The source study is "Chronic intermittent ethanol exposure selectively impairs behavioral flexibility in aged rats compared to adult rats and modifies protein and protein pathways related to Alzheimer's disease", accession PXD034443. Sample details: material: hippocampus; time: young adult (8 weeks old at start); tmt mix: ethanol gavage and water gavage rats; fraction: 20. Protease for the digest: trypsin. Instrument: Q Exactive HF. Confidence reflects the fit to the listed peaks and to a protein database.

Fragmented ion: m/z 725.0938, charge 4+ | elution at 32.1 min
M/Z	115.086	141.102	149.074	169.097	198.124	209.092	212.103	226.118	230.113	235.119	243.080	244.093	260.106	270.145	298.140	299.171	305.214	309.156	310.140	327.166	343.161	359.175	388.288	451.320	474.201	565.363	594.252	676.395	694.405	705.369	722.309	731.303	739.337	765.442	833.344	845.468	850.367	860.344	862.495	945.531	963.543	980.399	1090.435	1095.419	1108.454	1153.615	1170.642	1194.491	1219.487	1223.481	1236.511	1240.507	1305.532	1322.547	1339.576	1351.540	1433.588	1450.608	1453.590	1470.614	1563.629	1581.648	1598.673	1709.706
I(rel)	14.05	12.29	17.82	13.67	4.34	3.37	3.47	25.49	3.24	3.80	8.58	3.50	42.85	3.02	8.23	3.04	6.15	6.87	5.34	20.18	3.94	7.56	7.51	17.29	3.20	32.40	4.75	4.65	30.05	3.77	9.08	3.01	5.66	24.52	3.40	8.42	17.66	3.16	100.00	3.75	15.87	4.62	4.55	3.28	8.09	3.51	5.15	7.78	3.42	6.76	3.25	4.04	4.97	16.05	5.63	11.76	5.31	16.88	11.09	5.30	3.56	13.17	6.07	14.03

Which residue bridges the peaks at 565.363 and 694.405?
Subtraction gives 129.042, which matches the residue mass of glutamate (E) (129.043).

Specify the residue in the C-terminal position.
Lysine, symbol K.

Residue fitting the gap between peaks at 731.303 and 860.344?
The two peaks differ by 129.041; this matches glutamate (E), residue mass 129.043.

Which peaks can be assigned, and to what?
862.495: y5
260.106: b2
565.363: y2
694.405: y3
226.118: int(QP)
765.442: y4
327.166: int(PQT)
451.320: y1
963.543: y6
1709.706: b14
169.097: int(PA)
1581.648: b13
141.102: int(PA-28)
1453.590: b12
722.309: int(PHTEEQ)
243.080: b2-17
845.468: y5-17
298.140: int(PAE)
359.175: b3
309.156: int(PQT-18)
305.214: intact tag
1170.642: y8-18
594.252: int(PHTEE)
676.395: y3-18
198.124: int(QP-28)
343.161: int(QVD)
235.119: int(PH)
945.531: y6-18
1563.629: b13-18
244.093: int(DQ)
212.103: int(QT-18)
230.113: int(QT)
474.201: b4
860.344: b7
270.145: int(TPA)
731.303: b6

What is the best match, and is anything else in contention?
MQVDQEEPHTEEQQPQTPAENK(tmtpro)
Probability: 99%

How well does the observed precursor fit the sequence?
Taking 725.0940 as the calculated m/z, the error equals -0.3 ppm.

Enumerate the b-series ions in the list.
b2, b3, b4, b6, b7, b12, b13 and b14.